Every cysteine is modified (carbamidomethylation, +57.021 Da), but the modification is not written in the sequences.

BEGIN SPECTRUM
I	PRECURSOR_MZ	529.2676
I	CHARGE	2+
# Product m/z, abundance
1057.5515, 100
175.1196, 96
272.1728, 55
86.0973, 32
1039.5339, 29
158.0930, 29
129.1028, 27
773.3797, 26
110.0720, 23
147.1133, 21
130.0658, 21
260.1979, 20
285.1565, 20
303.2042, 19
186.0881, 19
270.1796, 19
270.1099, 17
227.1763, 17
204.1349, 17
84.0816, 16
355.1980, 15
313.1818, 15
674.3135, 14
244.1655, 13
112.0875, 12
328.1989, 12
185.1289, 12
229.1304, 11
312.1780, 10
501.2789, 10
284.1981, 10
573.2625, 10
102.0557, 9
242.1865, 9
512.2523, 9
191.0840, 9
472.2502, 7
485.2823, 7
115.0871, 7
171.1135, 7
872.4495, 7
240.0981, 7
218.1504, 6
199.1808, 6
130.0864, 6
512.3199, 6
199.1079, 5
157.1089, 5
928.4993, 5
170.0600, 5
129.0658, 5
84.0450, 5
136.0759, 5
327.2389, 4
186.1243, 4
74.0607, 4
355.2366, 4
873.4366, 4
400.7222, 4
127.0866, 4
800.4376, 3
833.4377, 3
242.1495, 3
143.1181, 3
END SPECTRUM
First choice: NAVVTPEGDR (confidence 99%)
Mods: none; Calculated monoisotopic mass: 1056.5200 Da; Precursor mass error: +0.6 ppm; Share of listed intensity explained: 30%; Protein: Lipase 3 (lip2, A0ABY3ZCD5); Organism: Streptomyces rimosus
Labelled peaks: 175.1196 -> y1, 158.0930 -> a2, 773.3797 -> y7, 285.1565 -> b3, 186.0881 -> b2, 270.1796 -> internal AVV, 674.3135 -> y6, 112.0875 -> immonium R-NH3, 573.2625 -> y5, 102.0557 -> immonium E, 472.2502 -> y9(2+), 872.4495 -> y8, 157.1089 -> y1-H2O, 84.0450 -> immonium E-H2O, 74.0607 -> immonium T

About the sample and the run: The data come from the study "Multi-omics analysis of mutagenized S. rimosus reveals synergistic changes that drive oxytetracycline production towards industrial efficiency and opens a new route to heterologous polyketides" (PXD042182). The sample analysed here came from Streptomyces rimosus subsp. rimosus. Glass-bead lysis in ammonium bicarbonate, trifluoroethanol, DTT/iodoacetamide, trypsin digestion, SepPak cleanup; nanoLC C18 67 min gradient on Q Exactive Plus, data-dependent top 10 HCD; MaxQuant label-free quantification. Recorded for this sample: material: cells. The protease used was trypsin. Processing: isotope clusters collapsed and converted to charge 1; other peaks left as measured.